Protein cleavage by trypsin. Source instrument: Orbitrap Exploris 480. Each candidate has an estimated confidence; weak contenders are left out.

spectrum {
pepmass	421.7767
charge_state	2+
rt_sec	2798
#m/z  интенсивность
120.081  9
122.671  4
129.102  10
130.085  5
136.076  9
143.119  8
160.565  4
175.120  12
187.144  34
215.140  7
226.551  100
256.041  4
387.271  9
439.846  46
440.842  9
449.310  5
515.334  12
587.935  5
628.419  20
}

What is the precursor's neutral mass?
With 1.00728 as the proton mass, (m/z − 1.00728) × 2 = 841.539 Da.

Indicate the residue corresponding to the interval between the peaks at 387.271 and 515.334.
A gap of 128.063 fits glutamine (Q), residue mass 128.059.

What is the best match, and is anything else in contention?
* TLIQVIR | secure

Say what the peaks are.
  175.120 y(1)
  187.144 a(2)
  215.140 b(2)
  387.271 y(3)
  515.334 y(4)
  628.419 y(5)

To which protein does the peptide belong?
MI domain-containing protein (DAEQUDRAFT_809168, A0A165SNT3, Daedalea quercina), residues 612 to 618; the same sequence is also encoded elsewhere (other genes: 6).